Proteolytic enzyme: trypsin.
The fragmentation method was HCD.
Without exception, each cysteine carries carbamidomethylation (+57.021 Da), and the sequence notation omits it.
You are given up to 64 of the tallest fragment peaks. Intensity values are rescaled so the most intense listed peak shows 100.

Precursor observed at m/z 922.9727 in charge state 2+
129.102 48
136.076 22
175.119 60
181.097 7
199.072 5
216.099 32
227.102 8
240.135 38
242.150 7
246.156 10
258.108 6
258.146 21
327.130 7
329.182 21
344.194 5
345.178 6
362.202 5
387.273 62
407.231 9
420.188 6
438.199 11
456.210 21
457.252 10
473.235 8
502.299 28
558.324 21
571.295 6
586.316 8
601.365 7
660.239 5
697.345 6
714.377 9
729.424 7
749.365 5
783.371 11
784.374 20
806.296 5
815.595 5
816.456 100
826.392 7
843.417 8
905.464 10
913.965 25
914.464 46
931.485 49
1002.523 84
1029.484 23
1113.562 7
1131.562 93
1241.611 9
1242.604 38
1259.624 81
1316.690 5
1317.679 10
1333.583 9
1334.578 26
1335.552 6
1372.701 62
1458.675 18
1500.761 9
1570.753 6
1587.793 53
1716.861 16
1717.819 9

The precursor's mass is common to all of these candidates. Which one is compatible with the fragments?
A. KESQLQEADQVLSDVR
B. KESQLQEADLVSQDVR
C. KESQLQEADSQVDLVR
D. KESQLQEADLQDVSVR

Candidate C. Matched b and y fragment ions: 18 for A, 18 for B, 22 for C and 18 for D.

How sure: 0.99
Explained peaks: y1 at 175.119, y3 at 387.273, y4 at 502.299, y5 at 601.365, y6 at 729.424, y7 at 816.456, y8 at 931.485, y9 at 1002.523, y10 at 1131.562, y11 at 1259.624, y12 at 1372.701, y13 at 1500.761, y14 at 1587.793, b2 at 258.146, b3 at 345.178, b4 at 473.235, b5 at 586.316, b6 at 714.377, b7 at 843.417, b8 at 914.464, b9 at 1029.484, b13 at 1458.675, y10-H2O at 1113.562, y11-H2O at 1241.611, y11-NH3 at 1242.604, y14-NH3 at 1570.753, b2-H2O at 240.135, b4-NH3 at 456.210, b6-NH3 at 697.345, b7-NH3 at 826.392, a5 at 558.324, parent-H2O++ at 913.965, internal-SQ at 216.099, internal-QL at 242.150, internal-QE at 258.108, internal-SQL at 329.182